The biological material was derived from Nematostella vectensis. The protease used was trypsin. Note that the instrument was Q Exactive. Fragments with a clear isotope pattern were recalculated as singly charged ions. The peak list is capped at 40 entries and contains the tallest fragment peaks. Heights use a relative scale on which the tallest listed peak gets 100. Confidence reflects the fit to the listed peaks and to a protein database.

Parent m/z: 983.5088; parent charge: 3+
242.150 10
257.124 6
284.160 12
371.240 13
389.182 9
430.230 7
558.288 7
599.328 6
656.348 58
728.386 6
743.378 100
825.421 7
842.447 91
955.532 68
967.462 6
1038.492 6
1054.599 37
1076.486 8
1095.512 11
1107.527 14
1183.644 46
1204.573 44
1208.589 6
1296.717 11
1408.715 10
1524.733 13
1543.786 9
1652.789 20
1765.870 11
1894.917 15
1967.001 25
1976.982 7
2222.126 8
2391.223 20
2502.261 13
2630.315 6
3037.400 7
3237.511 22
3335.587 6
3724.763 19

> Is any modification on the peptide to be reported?
No, none to report.

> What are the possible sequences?
STIQQGINFEKYDQIEVLVSGNNPVR [99%]

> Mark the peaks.
  743.378 y7
  955.532 y9
  656.348 y6
  1183.644 y11
  1054.599 y10
  1652.789 b14
  2391.223 y21
  1894.917 b16
  1524.733 b13
  371.240 y3
  2502.261 y22-NH3
  284.160 b3-H2O
  1765.870 b15
  1296.717 y12
  242.150 int. IQ
  430.230 b4
  558.288 b5
  2630.315 y23-NH3
  599.328 y5
  257.124 int. QQ